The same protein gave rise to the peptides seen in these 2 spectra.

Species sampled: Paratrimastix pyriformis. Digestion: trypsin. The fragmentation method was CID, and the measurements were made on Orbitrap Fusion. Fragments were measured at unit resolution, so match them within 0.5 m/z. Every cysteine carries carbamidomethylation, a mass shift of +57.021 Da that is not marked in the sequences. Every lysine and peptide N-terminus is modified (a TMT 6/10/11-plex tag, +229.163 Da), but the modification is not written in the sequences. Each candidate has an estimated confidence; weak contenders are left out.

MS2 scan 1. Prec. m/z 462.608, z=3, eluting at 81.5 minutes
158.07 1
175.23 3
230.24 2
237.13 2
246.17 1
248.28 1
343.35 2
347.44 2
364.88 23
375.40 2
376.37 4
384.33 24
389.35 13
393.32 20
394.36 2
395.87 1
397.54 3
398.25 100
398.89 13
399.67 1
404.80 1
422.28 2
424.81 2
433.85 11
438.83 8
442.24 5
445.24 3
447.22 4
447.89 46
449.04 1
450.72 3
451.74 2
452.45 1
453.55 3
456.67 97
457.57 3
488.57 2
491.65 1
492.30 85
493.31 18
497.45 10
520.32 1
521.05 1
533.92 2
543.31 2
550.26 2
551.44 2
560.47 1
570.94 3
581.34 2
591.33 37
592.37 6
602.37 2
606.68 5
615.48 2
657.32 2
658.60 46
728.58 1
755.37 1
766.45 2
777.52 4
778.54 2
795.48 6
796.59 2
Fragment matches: 175.23 (y1) | 393.32 (y3) | 492.30 (y4) | 591.33 (y5) | 364.88 (y6(2+)) | 422.28 (y7(2+)) | 343.35 (b1) | 442.24 (b2) | 543.31 (b3) | 658.60 (b4) | 795.48 (b5) | 398.25 (b5(2+)) | 447.89 (b6(2+)) | 497.45 (b7(2+)) | 570.94 (b8(2+)) | 777.52 (b5-18) | 389.35 (b5-18(2+)) | 438.83 (b6-18(2+)) | 456.67 (p-18(3+)) | 394.36 (y3+i) | 493.31 (y4+i) | 592.37 (y5+i) | 778.54 (b5-18+i) | 796.59 (b5+i)
Possible sequences: {"LVTDHVVFAR": 0.99}

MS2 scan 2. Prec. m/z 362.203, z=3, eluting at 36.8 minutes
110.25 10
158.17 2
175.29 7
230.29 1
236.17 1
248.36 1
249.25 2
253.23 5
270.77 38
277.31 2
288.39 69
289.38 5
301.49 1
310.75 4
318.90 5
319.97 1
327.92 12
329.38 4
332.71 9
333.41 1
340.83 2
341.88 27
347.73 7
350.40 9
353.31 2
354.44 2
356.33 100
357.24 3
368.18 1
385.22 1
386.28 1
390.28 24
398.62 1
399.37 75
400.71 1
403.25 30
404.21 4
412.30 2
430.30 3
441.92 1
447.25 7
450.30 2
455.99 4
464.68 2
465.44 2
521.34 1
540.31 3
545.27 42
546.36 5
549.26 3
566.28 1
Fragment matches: 175.29 (y1) | 288.39 (y2) | 403.25 (y3) | 540.31 (y4) | 270.77 (y4(2+)) | 329.38 (b1) | 430.30 (b2) | 545.27 (b3) | 341.88 (b4(2+)) | 399.37 (b5(2+)) | 455.99 (b6(2+)) | 332.71 (b4-18(2+)) | 390.28 (b5-18(2+)) | 356.33 (p-18(3+)) | 110.25 (imm(H)) | 404.21 (y3+i) | 546.36 (b3+i)
Possible sequences: {"VTDHDIR": 0.98}

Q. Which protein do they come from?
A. 26S proteasome non-ATPase regulatory subunit 12 (PAPYR_10374, A0ABQ8U633).

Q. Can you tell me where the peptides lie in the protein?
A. VTDHDIR (378-384), LVTDHVVFAR (416-425).

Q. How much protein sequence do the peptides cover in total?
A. The sequence coverage is 17 of 487 residues, equal to 3%.